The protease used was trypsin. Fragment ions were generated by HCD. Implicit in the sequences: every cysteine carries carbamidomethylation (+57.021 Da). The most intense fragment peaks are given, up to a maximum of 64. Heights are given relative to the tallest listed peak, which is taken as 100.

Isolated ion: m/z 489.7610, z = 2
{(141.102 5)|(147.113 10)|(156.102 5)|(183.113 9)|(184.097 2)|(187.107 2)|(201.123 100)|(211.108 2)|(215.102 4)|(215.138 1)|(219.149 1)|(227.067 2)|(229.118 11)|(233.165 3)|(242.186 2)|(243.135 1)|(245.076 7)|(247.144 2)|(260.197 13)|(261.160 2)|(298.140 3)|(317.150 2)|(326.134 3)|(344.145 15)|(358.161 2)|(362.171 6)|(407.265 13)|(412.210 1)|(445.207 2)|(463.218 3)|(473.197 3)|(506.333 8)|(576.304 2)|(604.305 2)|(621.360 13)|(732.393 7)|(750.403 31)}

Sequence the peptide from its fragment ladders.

Precursor at m/z 489.7610 and 2+, hence neutral mass 977.507 Da.

y series, reading in from the C-terminus, initial value water plus a proton (19.018):
y1 147.113: +128.095 = K
y2 260.197: +113.084 = L/I
y3 407.265: +147.068 = F
y4 506.333: +99.068 = V
y5 621.360: +115.027 = D
y6 750.403: +129.043 = E
Delta mass, final y ion to intact peptide (MH+): 228.11 = a mass that would fit D + L/I, or E + V, or M + P

b ladder (N-terminus first), start = proton (1.007):
b2 229.118: +228.111 = a mass that would fit D + L/I, or E + V, or M + P
b3 358.161: +129.043 = E

Combined: {228.111}EDVFLK. These steps give only the mass of each gap. L is written for L/I.

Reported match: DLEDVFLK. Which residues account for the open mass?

DL weighs 228.111, for the gap of 228.111.
Peptide mass: 977.507 Da (calculated).

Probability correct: 0.99
Interpreted peaks:
147.113 y1
260.197 y2
407.265 y3
506.333 y4
621.360 y5
750.403 y6
229.118 b2
358.161 b3
242.186 y2-H2O
732.393 y6-H2O
211.108 b2-H2O
201.123 a2
187.107 DV-CO internal
215.102 DV internal
215.138 LE-CO internal
219.149 VF-CO internal
227.067 ED-H2O internal
233.165 FL-CO internal
243.135 LE internal
245.076 ED internal
247.144 VF internal
261.160 FL internal
326.134 EDV-H2O internal
344.145 EDV internal
362.171 DVF internal